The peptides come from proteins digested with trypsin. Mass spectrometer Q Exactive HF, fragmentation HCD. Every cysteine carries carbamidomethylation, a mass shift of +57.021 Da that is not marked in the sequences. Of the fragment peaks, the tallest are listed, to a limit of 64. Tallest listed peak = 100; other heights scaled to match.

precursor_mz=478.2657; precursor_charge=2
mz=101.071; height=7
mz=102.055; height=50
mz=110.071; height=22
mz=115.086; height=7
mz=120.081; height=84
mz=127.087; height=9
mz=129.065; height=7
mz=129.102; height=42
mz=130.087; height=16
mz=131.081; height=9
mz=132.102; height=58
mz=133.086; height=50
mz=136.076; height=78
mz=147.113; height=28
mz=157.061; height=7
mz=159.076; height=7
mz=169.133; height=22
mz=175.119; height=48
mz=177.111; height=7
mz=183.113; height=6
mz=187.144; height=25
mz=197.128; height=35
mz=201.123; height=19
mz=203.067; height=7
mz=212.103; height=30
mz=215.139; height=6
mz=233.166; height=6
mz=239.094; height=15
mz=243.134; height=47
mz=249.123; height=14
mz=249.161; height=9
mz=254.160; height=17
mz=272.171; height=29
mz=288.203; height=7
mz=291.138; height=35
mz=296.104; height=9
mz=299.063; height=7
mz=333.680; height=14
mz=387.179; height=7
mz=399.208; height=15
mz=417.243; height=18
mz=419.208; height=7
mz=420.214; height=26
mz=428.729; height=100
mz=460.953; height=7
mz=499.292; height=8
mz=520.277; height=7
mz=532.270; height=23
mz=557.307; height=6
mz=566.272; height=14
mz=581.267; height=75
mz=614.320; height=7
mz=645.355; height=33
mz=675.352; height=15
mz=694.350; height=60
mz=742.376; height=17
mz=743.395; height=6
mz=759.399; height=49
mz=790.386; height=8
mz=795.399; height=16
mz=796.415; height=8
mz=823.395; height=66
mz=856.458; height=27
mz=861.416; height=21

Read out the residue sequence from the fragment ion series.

The precursor has m/z 478.2657 and charge 2+, which gives a neutral mass of 954.517 Da.

y-ion ladder, read starting at the C-terminus, from H2O plus a proton (19.018):
y1 175.119: +156.101 = R
y3 417.243: +242.124 = a gap that could be E + L/I, or K + N
y4 532.270: +115.027 = D
y5 645.355: +113.085 = L/I
y6 759.399: +114.044 = N
y7 856.458: +97.059 = P
The last y ion falls 99.07 short of MH+, which corresponds to V

The steps fix VPNLD(242.124 Da)R, where a mass stands for residues that they leave open. I and L are not distinguished.

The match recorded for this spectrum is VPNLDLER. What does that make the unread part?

LE weighs 242.127, for the gap of 242.124.
Whole peptide: calculated 954.513 Da, measured 954.517.

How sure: 0.99
Peak assignments: 102.055 E immonium | 169.133 a2 | 175.119 y1 | 197.128 b2 | 417.243 y3 | 420.214 y7-NH3 2+ | 428.729 y7 2+ | 532.270 y4 | 645.355 y5 | 742.376 y6-NH3 | 759.399 y6 | 856.458 y7